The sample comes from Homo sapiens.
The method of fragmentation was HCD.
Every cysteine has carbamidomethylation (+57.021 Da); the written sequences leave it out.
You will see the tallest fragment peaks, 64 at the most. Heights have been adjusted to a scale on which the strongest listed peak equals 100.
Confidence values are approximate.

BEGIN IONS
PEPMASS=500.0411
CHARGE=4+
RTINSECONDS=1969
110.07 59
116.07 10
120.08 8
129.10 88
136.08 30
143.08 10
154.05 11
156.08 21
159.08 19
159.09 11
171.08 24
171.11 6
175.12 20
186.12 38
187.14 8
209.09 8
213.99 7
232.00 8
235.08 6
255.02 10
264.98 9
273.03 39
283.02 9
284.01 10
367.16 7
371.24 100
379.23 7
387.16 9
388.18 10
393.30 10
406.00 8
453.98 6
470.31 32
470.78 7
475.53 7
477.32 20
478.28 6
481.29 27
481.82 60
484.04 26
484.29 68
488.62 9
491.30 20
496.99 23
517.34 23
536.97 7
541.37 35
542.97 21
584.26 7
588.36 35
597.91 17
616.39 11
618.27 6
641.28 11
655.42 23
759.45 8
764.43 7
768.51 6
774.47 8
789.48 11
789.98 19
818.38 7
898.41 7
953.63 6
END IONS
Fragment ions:
mz,ion
136.08,imm. Y
171.08,b2-CH4SO
175.12,y1
186.12,y3 2+
235.08,b2
371.24,y3
470.31,y4
477.32,y9 2+
478.28,y17 4+
484.04,parent-CH4SO 4+
541.37,y10 2+
542.97,b15 3+
588.36,y16 3+
597.91,y11 2+
655.42,y6
764.43,b14 2+
768.51,y7
789.48,y14 2+
789.98,y14 2+ 13C
898.41,b8-H2O
953.63,y9
Candidates, best first:
#1 SM[Oxidation]GKGYYLKGKIGKVPVR (prob. 99%)
Modified residues: oxidation on M2 | Chemical formula: C91H153N25O23S | Taxon: Homo sapiens | Order taken from the database: G3-K4, G5-Y7, G10-K11, G13-K14, P16-V17